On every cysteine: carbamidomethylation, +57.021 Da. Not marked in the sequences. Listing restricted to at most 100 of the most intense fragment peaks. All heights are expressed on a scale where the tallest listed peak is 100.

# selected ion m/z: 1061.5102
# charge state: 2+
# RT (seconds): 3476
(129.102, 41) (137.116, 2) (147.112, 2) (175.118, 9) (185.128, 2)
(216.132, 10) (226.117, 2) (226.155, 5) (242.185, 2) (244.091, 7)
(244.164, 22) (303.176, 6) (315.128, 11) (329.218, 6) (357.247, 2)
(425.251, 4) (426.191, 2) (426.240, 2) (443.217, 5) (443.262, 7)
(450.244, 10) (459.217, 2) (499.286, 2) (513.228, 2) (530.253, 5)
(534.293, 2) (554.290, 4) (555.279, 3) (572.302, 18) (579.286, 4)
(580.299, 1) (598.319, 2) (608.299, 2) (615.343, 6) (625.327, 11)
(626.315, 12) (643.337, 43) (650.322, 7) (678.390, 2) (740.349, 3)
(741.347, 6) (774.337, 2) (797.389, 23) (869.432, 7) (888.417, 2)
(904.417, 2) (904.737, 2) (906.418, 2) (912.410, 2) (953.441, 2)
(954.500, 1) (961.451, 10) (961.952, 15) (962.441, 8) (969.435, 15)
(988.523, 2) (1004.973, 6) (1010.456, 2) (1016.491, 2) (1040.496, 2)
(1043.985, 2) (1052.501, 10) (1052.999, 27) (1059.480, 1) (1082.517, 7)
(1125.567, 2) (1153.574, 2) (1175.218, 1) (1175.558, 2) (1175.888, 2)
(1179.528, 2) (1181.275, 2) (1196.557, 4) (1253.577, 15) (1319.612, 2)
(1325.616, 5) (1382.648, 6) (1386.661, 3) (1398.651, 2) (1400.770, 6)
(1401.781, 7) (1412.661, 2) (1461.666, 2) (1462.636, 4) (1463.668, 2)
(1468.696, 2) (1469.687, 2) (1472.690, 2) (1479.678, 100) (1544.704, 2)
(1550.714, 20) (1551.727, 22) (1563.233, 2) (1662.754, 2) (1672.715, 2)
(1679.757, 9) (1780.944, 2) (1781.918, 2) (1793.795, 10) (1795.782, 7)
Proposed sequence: LSKNEAPEGNLGDFAEFQR
Conf.: 99%
Chemical formula: C92H140N26O32 | Calculated mass: 2121.0127 Da | Mass error: -3.2 ppm | Matched intensity: 71% | From protein: General transcription factor 3C polypeptide 4 (GTF3C4, Q9UKN8) | Protein positions: 223-241 | Protein's organism: Homo sapiens | Observed mass: 2121.006 Da | Residues whose order the peaks leave open: P7-E8
Peak annotations: 175.118 -> y1, 216.132 -> internal SK, 244.091 -> internal NE, 303.176 -> y2, 315.128 -> internal NEA, 329.218 -> b3, 425.251 -> b4-H2O, 443.262 -> b4, 450.244 -> y3, 459.217 -> internal SKNE, 554.290 -> b5-H2O, 555.279 -> b5-NH3, 572.302 -> b5, 579.286 -> y4, 615.343 -> a6, 625.327 -> b6-H2O, 626.315 -> b6-NH3, 643.337 -> b6, 650.322 -> y5, 740.349 -> y13 2+, 797.389 -> y6, 869.432 -> b8, 912.410 -> y7, 961.451 -> y17 2+, 961.952 -> y17 2+ isotope, 969.435 -> y8, 1004.973 -> y18 2+, 1040.496 -> b10, 1052.501 -> prec-H2O 2+, 1052.999 -> prec-NH3 2+, 1082.517 -> y9, 1153.574 -> b11, 1179.528 -> y10-NH3, 1196.557 -> y10, 1253.577 -> y11, 1325.616 -> b13, 1461.666 -> y13-H2O, 1462.636 -> y13-NH3, 1472.690 -> b14, 1479.678 -> y13, 1550.714 -> y14, 1551.727 -> y14 isotope, 1662.754 -> y15-NH3, 1679.757 -> y15, 1793.795 -> y16

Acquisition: Origin (species): Homo sapiens. Sample details: extract: whole proteome; method: triplex SILAC (light/medium/heavy), basic reversed-phase fractionation, Q Exactive; silac mix: light lenalidomide 1 uM, medium lenalidomide 10 uM, heavy DMSO; fraction: 22. Enzyme used for proteolysis: trypsin. MS2 fragmentation method: HCD.